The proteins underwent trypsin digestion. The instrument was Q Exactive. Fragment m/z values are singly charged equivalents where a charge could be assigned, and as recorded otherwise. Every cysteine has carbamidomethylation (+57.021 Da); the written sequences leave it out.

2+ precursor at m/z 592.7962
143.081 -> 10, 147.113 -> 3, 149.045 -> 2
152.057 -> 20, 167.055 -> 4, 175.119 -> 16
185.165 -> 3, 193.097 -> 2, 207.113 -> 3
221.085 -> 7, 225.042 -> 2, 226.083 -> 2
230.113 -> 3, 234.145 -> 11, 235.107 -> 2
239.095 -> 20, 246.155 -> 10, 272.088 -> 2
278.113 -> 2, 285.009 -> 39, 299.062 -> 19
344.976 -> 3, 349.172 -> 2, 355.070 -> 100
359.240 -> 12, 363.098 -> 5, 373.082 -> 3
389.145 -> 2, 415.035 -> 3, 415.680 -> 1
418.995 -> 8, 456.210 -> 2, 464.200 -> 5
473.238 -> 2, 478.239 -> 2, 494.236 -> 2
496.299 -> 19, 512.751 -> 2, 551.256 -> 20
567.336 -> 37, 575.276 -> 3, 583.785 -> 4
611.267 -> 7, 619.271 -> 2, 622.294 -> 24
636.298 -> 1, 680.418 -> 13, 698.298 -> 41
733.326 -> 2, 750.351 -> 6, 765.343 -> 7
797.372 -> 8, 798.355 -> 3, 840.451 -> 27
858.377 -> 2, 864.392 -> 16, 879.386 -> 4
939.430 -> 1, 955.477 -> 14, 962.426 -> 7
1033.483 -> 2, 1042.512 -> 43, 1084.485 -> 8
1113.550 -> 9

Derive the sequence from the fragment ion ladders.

Neutral mass 1183.578 Da (precursor m/z 592.7962, 2+).

y ladder, starting at 19.018 for water plus a proton, read from the C-terminus:
y1 175.119: +156.101 = R
y2 246.155: +71.036 = A
y3 359.240: +113.085 = L/I
y4 496.299: +137.059 = H
y5 567.336: +71.037 = A
y6 680.418: +113.082 = L/I
y7 840.451: +160.033 = C(+57.02)
y8 955.477: +115.026 = D
y9 1042.512: +87.035 = S
y10 1113.550: +71.038 = A
From the last y ion up to MH+: 71.04 = A

From a start of one proton (1.007), the b ions read from the N-terminal end:
b2 143.081: +142.074 = a gap consistent with A + A
b3 230.113: +87.032 = S
b? 939.430: +709.317 = a stretch of undetermined residues
From the final b ion to the full peptide (MH+, water subtracted): 227.14 = maybe A + R, or K + V, or L/I + N, or Q + V; order not shown

Peptide: AASDCLAHLAR | calculated mass: 1183.577 Da. The masses do not tell L from I, so that choice is not read from the ladders.

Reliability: 99%
Matched peaks:
y_1 +R	175.119
y_2 +A	246.155
y_3 +L	359.240
y_4 +H	496.299
y_5 +A	567.336
y_6 +L	680.418
y_7 +C	840.451
y_8 +D	955.477
y_8++	478.239
y_9 +S	1042.512
y_10 +A	1113.550
b_2 +AA	143.081
b_3 +S	230.113
b_9	939.430
y_9-H2O++	512.751
p-H2O++	583.785
int SDC	363.098